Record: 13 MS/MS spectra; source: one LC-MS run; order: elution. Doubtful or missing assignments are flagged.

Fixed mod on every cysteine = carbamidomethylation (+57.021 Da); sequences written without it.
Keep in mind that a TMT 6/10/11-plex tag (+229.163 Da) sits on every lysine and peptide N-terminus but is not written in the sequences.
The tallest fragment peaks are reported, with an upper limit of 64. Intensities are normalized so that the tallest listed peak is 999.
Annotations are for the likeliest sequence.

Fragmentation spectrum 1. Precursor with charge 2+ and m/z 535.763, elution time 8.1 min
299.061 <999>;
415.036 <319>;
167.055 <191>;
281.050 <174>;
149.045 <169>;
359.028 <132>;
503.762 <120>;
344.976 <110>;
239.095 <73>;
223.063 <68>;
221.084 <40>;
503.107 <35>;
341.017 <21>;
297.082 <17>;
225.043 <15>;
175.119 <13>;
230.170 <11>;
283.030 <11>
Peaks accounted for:
- 175.12: y1 +R
- 503.76: parent-CH4SO(2+)
- 230.17: intact tag
Potential peptides:
1. TAESM[+15.9949]MR (prob. 0.25)
2. TAESMM[+15.9949]R (prob. 0.20)
The site of the modification is ambiguous.

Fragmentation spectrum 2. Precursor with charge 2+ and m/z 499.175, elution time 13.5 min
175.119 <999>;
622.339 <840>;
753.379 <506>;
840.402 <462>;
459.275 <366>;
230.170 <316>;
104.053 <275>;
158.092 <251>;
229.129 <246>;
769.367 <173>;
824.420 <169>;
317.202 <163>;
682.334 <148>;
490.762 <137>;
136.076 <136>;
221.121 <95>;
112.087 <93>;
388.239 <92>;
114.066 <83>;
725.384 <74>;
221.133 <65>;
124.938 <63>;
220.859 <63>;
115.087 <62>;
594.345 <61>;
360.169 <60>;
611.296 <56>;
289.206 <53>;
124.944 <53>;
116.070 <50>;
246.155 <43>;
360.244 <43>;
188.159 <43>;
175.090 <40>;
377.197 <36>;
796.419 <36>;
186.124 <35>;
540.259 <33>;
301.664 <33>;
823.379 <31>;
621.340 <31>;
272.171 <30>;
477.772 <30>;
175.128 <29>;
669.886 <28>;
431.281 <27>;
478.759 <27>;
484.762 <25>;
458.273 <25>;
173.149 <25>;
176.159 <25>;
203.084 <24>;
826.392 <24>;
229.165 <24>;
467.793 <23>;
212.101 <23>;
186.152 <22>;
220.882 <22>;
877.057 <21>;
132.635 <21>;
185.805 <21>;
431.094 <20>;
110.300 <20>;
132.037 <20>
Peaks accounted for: nothing assigned
Potential peptides: unknown
Seems to contain ions of: SAAYMAR, charge 2, m/z 499.77; its peaks: y1 175.12, y2 246.16, y3 377.20, b2 388.24, b3 459.28, y4 540.26, y5 611.30, b4 622.34, y6 682.33, b5 753.38, b6 824.42

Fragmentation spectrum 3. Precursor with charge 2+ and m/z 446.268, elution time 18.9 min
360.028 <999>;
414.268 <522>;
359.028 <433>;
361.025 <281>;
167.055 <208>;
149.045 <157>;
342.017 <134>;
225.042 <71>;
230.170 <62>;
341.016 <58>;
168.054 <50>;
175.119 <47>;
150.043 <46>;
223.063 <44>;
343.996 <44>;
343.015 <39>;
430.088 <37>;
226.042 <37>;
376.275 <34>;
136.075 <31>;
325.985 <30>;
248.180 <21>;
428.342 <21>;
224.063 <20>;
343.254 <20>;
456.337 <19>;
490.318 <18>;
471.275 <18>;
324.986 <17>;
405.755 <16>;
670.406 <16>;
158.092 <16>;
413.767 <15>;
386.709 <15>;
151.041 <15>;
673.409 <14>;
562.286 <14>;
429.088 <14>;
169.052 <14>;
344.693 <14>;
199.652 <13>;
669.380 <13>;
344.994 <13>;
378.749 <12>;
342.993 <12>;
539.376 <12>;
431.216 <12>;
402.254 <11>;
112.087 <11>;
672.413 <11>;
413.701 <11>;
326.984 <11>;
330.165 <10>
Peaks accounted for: nothing assigned
Potential peptides: no peptide assigned

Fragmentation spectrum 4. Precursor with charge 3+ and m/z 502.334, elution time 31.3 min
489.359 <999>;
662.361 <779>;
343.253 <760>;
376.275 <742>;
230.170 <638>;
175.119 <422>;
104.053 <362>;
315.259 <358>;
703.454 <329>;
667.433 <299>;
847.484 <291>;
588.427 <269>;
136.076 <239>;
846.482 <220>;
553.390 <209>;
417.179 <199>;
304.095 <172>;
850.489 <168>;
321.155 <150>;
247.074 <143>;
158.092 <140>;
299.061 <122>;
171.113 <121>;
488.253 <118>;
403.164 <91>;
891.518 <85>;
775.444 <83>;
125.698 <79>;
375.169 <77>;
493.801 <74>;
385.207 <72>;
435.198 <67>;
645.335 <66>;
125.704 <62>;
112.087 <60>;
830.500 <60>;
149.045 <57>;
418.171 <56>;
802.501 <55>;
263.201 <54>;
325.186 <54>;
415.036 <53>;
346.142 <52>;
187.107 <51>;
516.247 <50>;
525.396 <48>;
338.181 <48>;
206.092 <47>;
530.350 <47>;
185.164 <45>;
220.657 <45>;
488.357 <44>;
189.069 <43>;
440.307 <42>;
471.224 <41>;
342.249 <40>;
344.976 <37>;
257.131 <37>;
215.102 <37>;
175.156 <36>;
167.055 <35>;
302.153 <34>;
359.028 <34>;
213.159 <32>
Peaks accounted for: nothing assigned
Potential peptides: no confident match

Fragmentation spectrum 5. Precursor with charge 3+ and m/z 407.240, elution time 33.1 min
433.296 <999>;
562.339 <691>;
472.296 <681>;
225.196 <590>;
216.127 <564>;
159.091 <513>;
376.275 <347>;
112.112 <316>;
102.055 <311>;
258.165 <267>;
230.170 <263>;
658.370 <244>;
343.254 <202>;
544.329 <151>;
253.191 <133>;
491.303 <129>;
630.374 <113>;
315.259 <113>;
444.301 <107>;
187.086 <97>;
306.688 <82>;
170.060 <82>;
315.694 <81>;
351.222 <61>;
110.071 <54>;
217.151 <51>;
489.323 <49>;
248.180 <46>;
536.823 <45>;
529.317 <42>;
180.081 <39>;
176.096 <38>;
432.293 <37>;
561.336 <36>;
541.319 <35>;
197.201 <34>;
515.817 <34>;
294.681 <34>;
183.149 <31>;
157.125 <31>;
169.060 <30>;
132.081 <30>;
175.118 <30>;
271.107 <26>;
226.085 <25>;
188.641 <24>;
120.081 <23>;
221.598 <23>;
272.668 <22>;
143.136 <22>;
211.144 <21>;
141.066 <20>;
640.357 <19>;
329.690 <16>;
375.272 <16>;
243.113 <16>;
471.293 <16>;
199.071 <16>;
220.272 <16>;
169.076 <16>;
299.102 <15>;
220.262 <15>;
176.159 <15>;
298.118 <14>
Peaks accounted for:
- 376.28: y1 +K
- 188.64: y1(2+)
- 433.30: y2 +G
- 217.15: y2(2+)
- 544.33: b4
- 658.37: y5-H2O
- 329.69: y5-H2O(2+)
- 230.17: intact tag
Potential peptides:
1. SGIGGADGK (prob. 0.80)

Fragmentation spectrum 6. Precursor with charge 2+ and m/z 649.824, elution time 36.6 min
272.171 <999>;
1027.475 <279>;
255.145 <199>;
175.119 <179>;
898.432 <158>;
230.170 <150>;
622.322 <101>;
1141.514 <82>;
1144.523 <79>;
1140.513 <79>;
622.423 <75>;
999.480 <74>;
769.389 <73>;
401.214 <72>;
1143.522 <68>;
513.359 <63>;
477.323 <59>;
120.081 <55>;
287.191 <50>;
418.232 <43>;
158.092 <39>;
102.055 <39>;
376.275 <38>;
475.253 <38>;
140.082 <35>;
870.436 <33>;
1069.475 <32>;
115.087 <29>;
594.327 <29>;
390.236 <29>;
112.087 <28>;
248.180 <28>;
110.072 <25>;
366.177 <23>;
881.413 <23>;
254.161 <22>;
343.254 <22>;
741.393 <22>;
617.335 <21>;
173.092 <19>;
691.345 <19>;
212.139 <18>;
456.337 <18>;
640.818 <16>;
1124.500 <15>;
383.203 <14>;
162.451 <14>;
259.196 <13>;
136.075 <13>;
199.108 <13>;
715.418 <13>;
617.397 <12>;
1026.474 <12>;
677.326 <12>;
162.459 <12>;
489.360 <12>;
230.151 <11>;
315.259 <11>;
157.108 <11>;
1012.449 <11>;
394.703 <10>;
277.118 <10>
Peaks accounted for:
- 175.12: y1 +R
- 272.17: y2 +P
- 401.21: y3 +E
- 677.33: y5 +FE
- 881.41: y7 +GF
- 1012.45: y8 +M
- 287.19: b1 +G
- 418.23: b2 +M
- 475.25: b3 +G
- 622.32: b4 +F
- 769.39: b5 +F
- 898.43: b6 +E
- 1027.48: b7 +E
- 157.11: y1-H2O
- 158.09: y1-NH3
- 254.16: y2-H2O
- 255.15: y2-NH3
- 383.20: y3-H2O
- 259.20: a1
- 390.24: a2
- 594.33: a4
- 741.39: a5
- 870.44: a6
- 999.48: a7
- 640.82: parent-H2O(2+)
- 277.12: internal FE
- 102.06: Imm-E
- 112.09: Imm-R-NH3
- 120.08: Imm-F
- 230.17: intact tag
Potential peptides:
1. GMGFFEEPR (prob. 0.99)

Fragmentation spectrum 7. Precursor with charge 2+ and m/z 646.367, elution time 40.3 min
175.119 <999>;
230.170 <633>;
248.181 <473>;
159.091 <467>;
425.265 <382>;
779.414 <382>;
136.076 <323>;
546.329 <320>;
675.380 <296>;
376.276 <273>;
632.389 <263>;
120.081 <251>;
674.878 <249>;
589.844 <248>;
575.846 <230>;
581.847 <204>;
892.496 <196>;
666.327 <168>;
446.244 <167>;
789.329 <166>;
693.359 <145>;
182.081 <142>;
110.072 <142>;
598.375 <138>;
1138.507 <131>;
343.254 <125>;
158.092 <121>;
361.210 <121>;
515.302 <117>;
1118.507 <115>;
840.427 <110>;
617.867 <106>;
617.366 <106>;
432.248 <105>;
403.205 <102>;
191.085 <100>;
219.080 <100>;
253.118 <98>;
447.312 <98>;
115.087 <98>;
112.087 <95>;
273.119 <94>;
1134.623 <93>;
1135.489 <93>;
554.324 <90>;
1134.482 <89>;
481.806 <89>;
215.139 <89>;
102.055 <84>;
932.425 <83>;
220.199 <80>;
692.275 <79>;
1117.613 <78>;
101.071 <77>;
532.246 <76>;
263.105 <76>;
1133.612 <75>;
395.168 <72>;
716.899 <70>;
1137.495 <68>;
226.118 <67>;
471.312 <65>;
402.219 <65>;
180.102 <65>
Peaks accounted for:
- 175.12: y1 +R
- 343.25: b1 +L
- 471.31: b2 +Q
- 1117.61: b8
- 158.09: y1-NH3
- 273.12: y2-NH3
- 101.07: Imm-Q
- 112.09: Imm-R-NH3
- 230.17: intact tag
Potential peptides:
1. LQLSMSLDR (prob. 0.30)

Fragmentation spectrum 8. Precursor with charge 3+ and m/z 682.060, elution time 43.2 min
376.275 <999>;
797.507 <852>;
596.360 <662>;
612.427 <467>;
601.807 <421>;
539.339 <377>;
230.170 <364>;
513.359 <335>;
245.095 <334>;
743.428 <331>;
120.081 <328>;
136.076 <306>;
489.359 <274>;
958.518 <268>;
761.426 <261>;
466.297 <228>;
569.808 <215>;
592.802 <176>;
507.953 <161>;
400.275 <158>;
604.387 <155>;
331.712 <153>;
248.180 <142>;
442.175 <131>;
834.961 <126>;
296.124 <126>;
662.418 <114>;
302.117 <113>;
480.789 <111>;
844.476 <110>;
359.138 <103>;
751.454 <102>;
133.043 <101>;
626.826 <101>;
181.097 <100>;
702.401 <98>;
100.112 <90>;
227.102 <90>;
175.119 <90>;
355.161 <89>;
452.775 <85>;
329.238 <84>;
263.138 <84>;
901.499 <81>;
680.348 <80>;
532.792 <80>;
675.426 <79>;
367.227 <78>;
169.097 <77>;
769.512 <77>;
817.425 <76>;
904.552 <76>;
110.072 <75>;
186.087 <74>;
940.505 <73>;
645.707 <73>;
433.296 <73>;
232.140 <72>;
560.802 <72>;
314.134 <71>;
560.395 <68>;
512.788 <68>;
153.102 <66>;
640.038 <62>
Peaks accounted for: nothing assigned
Potential peptides: no confident match

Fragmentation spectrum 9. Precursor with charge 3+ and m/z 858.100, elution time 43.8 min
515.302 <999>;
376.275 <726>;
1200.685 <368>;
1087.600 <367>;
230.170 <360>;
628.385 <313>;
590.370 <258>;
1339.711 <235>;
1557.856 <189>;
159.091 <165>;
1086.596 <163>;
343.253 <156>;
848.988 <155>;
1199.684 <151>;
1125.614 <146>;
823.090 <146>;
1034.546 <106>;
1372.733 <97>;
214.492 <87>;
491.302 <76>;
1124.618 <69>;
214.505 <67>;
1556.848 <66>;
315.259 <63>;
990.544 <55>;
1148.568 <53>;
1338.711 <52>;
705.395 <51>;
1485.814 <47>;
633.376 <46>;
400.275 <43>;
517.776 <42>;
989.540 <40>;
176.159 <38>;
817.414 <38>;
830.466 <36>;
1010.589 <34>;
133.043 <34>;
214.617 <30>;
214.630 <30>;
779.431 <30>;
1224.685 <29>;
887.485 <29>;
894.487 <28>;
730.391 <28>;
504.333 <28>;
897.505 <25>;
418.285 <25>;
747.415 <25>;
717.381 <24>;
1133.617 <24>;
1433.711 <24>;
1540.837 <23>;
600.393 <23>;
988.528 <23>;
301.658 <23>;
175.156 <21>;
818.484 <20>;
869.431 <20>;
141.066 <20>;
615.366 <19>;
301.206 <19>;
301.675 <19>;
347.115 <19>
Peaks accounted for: nothing assigned
Potential peptides: unidentified

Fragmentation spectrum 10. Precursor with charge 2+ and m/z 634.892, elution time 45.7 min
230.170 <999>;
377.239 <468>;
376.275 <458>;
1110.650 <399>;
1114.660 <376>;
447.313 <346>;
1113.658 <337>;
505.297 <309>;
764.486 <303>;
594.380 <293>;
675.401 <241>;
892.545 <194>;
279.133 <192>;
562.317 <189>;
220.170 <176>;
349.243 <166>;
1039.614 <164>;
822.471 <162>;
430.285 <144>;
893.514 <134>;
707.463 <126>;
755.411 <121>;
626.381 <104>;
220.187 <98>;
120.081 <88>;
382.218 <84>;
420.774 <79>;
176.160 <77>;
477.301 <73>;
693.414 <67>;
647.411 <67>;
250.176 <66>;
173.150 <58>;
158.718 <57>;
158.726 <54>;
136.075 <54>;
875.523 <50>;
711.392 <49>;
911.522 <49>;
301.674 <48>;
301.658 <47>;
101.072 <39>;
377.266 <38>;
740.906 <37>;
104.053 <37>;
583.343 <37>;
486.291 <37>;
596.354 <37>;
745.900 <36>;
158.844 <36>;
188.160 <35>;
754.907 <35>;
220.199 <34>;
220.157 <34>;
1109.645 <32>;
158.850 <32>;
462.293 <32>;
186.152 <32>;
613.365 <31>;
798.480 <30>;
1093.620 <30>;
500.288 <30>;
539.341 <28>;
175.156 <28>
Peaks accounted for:
- 376.28: y1 +K
- 447.31: y2 +A
- 594.38: y3 +F
- 707.46: y4 +L
- 764.49: y5 +G
- 892.55: y6 +Q
- 377.24: b1 +F
- 505.30: b2 +Q
- 562.32: b3 +G
- 675.40: b4 +L
- 822.47: b5 +F
- 893.51: b6 +A
- 430.29: y2-NH3
- 875.52: y6-NH3
- 349.24: a1
- 477.30: a2
- 647.41: a4
- 626.38: parent-NH3(2+)
- 101.07: Imm-Q
- 120.08: Imm-F
- 230.17: intact tag
Potential peptides:
1. FQGLFAK (prob. 0.85)

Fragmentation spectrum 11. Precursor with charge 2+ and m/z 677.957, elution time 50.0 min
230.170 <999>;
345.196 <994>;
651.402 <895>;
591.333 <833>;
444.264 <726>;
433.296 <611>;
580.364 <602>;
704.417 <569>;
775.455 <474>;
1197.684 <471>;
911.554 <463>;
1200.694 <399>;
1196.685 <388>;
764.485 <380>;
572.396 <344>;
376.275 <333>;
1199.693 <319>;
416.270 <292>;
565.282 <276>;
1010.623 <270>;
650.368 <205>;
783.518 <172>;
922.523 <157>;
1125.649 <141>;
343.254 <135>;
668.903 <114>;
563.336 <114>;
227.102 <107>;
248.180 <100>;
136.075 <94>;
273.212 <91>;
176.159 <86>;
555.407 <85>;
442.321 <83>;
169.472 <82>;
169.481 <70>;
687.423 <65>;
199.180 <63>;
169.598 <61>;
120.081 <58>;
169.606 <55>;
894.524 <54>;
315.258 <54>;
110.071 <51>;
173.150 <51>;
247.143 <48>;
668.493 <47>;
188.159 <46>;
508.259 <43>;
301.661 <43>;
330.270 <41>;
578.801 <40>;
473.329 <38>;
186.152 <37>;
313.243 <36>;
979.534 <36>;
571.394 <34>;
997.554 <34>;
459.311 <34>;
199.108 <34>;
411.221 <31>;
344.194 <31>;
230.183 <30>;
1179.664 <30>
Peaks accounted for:
- 376.28: y1 +K
- 572.40: y3 +PV
- 687.42: y4 +D
- 343.25: b1 +I
- 442.32: b2 +V
- 555.41: b3 +L
- 668.49: b4 +I
- 783.52: b5 +D
- 315.26: a1
- 230.17: intact tag
Potential peptides:
1. IVLIDPVK (prob. 0.75)
Further peaks fit a co-eluting peptide: DVFIAFGK, charge 2, m/z 677.91; its peaks: y2 433.30, b2 444.26, y3 580.36, b3 591.33, y4 651.40, b4 704.42, y5 764.49, b5 775.46, y6 911.55, b6 922.52, y7 1010.62

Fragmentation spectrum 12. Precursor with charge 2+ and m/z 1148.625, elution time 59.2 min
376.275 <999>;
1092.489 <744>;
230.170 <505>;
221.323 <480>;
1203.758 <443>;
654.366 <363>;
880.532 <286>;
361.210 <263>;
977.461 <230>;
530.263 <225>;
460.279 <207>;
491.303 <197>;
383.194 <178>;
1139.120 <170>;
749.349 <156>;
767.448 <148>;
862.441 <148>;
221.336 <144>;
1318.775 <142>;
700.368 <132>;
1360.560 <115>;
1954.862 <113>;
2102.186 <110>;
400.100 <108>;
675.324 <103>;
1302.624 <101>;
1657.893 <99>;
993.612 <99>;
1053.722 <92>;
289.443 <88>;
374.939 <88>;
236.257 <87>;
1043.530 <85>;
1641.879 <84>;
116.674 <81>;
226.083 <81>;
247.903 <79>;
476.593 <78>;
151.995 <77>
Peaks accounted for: nothing assigned
Potential peptides: no peptide assigned

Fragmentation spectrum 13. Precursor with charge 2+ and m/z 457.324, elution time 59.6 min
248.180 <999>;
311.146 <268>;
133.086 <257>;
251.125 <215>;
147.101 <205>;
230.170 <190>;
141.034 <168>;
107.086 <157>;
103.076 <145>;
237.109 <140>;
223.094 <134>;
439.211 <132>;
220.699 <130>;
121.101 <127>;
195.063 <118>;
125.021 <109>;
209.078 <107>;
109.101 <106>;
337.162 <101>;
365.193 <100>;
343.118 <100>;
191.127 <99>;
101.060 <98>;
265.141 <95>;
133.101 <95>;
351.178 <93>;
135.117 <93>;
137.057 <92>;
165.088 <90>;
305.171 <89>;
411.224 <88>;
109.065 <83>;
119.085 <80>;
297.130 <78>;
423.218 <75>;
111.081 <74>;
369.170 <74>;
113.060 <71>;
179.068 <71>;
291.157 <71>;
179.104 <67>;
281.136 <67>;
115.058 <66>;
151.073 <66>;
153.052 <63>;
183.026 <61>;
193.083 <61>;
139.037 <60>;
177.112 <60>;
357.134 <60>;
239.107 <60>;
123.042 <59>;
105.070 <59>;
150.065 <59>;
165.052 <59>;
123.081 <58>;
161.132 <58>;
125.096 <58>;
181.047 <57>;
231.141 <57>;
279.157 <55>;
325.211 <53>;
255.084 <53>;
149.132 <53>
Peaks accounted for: nothing assigned
Potential peptides: no confident match

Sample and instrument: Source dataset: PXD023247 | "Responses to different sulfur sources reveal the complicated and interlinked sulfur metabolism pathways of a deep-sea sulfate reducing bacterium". The biological source of the sample is Oceanidesulfovibrio marinus. The sample: run type: fraction series; strain: CS1; material: cells. For digestion, trypsin was used. MS2 spectra: HCD, acquired on Q Exactive Plus.